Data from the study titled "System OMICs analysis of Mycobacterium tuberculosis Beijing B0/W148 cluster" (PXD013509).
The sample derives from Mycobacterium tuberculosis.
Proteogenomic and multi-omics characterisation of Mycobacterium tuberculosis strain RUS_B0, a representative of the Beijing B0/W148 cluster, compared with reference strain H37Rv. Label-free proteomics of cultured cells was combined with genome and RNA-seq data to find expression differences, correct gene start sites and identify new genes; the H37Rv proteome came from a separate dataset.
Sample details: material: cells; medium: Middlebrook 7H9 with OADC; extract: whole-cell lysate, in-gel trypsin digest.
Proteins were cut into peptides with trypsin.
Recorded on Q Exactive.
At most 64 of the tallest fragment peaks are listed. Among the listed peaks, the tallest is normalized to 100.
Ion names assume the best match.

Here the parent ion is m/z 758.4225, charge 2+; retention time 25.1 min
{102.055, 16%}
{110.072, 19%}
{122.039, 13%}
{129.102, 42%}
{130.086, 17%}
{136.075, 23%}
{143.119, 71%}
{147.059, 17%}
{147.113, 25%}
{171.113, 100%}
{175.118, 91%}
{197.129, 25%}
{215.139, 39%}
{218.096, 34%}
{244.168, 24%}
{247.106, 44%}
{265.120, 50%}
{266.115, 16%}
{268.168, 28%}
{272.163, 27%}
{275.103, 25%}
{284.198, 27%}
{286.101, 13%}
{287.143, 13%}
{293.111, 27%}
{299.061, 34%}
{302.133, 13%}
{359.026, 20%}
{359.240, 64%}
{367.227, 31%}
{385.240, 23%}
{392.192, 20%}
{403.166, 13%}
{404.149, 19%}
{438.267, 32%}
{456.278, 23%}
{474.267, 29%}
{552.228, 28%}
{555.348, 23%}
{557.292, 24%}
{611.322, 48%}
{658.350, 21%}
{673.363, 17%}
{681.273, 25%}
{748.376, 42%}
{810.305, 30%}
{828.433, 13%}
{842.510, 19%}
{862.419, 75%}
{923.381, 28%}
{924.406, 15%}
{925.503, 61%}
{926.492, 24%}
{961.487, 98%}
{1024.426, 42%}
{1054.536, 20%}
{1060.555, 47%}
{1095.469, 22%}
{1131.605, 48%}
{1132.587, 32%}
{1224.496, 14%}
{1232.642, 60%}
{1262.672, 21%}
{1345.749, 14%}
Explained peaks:
m/z 110.072: imm(H)
m/z 143.119: a2
m/z 171.113: b2
m/z 175.118: y1
m/z 197.129: internal LT-H2O
m/z 215.139: internal LT
m/z 284.198: b3
m/z 359.240: y3
m/z 367.227: b4-H2O
m/z 385.240: b4
m/z 438.267: b5-H2O
m/z 456.278: b5
m/z 474.267: y4
m/z 555.348: b6
m/z 557.292: y10-H2O++
m/z 611.322: y5
m/z 673.363: y12++
m/z 748.376: y6
m/z 862.419: y7
m/z 961.487: y8
m/z 1060.555: y9
m/z 1131.605: y10
m/z 1232.642: y11
m/z 1345.749: y12
Best match: AVLTAVVNHHDALR
Confidence in the match: near certain, 99%
Formula: C66H110N22O19
Error: -0.9 ppm
Bonds covered: 11 of 13
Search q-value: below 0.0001
From protein: Phenolphthiocerol/phthiocerol polyketide synthase subunit E (ppsE, P9WQE1)
Protein's organism: Mycobacterium tuberculosis
Order not fixed by the main ion series: A1-V2, A12-L13